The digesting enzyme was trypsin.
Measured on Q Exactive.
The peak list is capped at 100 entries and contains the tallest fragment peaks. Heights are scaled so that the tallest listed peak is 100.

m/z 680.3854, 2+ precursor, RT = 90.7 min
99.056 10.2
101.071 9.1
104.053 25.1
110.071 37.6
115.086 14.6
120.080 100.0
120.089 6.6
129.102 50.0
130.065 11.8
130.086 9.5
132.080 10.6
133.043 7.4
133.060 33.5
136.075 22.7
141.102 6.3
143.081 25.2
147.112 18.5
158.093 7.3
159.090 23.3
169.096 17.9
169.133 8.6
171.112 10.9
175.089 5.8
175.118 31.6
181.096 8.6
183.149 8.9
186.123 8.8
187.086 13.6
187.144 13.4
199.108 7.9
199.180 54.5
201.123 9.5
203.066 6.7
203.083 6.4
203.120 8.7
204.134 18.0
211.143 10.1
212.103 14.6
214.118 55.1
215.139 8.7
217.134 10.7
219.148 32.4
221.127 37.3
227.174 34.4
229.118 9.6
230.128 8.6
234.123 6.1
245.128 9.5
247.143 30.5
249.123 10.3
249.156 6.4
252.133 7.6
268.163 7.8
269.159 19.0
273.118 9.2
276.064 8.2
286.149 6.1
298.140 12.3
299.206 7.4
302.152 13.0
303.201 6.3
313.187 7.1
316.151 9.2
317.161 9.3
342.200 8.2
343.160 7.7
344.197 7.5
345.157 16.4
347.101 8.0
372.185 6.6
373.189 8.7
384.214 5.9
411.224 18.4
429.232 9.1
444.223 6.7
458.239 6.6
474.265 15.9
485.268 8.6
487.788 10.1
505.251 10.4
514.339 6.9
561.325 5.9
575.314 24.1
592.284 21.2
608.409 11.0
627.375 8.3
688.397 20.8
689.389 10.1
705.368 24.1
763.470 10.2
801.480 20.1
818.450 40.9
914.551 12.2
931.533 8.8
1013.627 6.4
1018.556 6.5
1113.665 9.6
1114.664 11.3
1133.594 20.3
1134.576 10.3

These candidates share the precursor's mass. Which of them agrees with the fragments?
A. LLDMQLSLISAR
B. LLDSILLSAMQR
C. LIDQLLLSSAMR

Choice B (LLDSILLSAMQR).

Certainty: 99%
What each peak is: 175.118 (y1 +R), 505.251 (y4 +AMQ), 592.284 (y5 +S), 705.368 (y6 +L), 818.450 (y7 +L), 931.533 (y8 +I), 1133.594 (y10 +DS), 227.174 (b2 +LL), 342.200 (b3 +D), 429.232 (b4 +S), 158.093 (y1-NH3), 286.149 (y2-NH3), 411.224 (b4-H2O), 199.180 (a2), 298.140 (LDS-H2O internal), 316.151 (LDS internal), 101.071 (imm Q), 104.053 (imm M)